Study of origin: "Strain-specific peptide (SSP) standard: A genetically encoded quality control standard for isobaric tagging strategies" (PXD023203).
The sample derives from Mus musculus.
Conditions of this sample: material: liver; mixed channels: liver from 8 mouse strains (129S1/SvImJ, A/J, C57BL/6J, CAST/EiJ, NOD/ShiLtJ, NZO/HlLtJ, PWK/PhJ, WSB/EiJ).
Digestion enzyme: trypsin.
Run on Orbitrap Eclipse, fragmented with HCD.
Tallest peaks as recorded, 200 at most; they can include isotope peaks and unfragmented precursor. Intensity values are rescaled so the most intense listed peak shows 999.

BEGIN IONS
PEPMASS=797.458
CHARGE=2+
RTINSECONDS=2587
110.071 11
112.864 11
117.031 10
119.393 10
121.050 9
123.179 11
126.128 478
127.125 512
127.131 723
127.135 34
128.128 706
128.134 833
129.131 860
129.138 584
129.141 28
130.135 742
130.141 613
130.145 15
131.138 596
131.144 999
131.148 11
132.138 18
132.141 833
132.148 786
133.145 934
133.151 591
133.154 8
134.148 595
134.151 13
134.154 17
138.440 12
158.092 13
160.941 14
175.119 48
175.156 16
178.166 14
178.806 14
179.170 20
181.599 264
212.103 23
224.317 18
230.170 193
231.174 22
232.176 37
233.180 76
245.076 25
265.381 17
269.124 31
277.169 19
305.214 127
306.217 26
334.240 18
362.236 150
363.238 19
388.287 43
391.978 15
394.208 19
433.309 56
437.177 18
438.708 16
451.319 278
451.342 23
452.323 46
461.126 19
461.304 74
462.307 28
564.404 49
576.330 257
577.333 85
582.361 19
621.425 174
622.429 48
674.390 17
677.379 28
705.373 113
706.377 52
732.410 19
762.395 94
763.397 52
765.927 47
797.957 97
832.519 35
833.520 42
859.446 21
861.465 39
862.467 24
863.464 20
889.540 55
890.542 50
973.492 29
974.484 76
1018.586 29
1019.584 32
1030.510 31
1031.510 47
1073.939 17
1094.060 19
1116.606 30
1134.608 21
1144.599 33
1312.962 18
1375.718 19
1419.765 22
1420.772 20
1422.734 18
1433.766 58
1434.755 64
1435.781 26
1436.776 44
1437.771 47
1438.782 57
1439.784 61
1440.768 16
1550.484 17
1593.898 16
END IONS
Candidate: [TMTpro]-GVDEGPNGLK[TMTpro]
Estimated probability: 0.99
Not ruled out: nothing close
Elemental formula: C57[13C]14H118N14[15N]4O22; Calculated mass: 1592.9019 Da; Matched intensity: 87%; Backbone bonds with an ion: 9 of 9; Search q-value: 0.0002; Protein: Glycerol-3-phosphate dehydrogenase [NAD(+)], cytoplasmic (Gpd1, P13707); Protein's organism: Mus musculus; Precursor neutral mass: 1592.901 Da; Order taken from the database: none
What each peak is: 131.144 [reporter] | 133.145 [reporter] | 129.131 [reporter] | 128.134 [reporter] | 132.141 [reporter] | 132.148 [reporter] | 130.135 [reporter] | 127.131 [reporter] | 128.128 [reporter] | 130.141 [reporter] | 131.138 [reporter] | 134.148 [reporter] | 133.151 [reporter] | 129.138 [reporter] | 127.125 [reporter] | 126.128 [reporter] | 451.319 [y1] | 576.330 [b3] | 621.425 [y3] | 362.236 [b1] | 305.214 [intact tag] | 705.373 [b4] | 762.395 [b5] | 577.333 [b3+i] | 461.304 [b2] | 433.309 [a2] | 889.540 [y6] | 763.397 [b5+i] | 706.377 [b4+i] | 890.542 [y6+i] | 564.404 [y2] | 622.429 [y3+i] | 452.323 [y1+i] | 832.519 [y5] | 127.135 [reporter] | 1019.584 [y7+i] | 1030.510 [b8] | 269.124 [GPN internal] | 1018.586 [y7] | 973.492 [b7] | 129.141 [reporter] | 462.307 [b2+i] | 677.379 [a4] | 306.217 [intact tag+i] | 245.076 [DE internal] | 212.103 [PN internal] | 859.446 [b6] | 363.238 [b1+i] | 132.138 [reporter] | 334.240 [a1] | 134.154 [reporter] | 1593.898 [p] | 130.145 [reporter] | 134.151 [reporter] | 131.148 [reporter] | 133.154 [reporter]